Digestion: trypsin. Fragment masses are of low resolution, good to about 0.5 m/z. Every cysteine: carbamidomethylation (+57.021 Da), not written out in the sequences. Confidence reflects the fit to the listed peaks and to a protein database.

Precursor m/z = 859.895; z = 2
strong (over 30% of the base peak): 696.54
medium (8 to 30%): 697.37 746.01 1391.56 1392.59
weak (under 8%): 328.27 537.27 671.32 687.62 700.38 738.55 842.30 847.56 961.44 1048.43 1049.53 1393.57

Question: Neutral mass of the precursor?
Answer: Applying (m/z − 1.00728) × 2 yields 1717.775 Da.

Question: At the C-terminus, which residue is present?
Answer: Arginine, R.

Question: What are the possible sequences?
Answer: DLVPDMSNFYAQYR
Estimated probability: 99%
Not ruled out: none

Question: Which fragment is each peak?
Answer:
b3	328.27
y4	537.27
b6	671.32
y11++	696.54
y5	700.38
y12++	746.01
y7	961.44
y8	1048.43
y8 13C	1049.53
y11	1391.56
y11 13C	1392.59

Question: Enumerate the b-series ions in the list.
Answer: b3 and b6.

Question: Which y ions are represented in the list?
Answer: y4, y5, y7, y8, y11 and y12.

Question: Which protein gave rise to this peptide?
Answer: Succinate dehydrogenase [ubiquinone] iron-sulfur subunit, mitochondrial (A0A8W8KI85), residues 137 to 150; it is shared, with other genes numbering 7.

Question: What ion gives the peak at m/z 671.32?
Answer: The ion observed at m/z 671.32 is b6. It represents the first 6 residues (DLVPDM), charge 1+.